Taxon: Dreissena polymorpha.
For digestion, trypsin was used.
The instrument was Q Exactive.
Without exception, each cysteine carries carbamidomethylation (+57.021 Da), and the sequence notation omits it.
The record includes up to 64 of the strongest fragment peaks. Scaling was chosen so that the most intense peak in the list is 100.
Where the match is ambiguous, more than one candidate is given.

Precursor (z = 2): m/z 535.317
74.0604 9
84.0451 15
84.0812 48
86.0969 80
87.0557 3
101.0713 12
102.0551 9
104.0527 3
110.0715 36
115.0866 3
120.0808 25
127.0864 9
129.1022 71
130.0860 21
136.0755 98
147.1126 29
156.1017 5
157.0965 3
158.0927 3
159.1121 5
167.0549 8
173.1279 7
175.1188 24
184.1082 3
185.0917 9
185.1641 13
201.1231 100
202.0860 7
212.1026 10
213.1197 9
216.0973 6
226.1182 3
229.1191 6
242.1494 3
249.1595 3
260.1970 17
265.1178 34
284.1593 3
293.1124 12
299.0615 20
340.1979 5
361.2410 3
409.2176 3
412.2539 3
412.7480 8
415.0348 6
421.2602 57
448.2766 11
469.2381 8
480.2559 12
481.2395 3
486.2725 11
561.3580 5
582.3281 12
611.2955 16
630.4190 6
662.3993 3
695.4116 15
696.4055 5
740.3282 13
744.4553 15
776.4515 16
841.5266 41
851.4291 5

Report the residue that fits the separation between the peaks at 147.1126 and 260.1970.
Subtraction gives 113.0844, which matches the residue mass of leucine or isoleucine (L/I) (113.0841).

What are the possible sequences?
1. DIPNKELLK | 98%

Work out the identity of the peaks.
84.05 -> immonium E-H2O, 84.08 -> immonium K-NH3, 86.10 -> immonium L/I, 87.06 -> immonium N, 102.06 -> immonium E, 129.10 -> y(1)-H2O, 130.09 -> y(1)-NH3, 147.11 -> y(1), 201.12 -> a(2), 229.12 -> b(2), 260.20 -> y(2), 340.20 -> int(PNK), 412.25 -> y(7)-H2O++, 412.75 -> y(7)-NH3++, 421.26 -> y(7)++, 469.24 -> int(PNKE), 582.33 -> int(PNKEL), 630.42 -> y(5), 695.41 -> int(PNKELL), 744.46 -> y(6)

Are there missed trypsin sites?
1 (after K5).

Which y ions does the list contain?
y1, y2, y5, y6 and y7.

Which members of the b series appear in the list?
b2.

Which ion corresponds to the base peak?
m/z 201.1231 is a(2): the first 2 residues (DI), charge 1+, minus CO.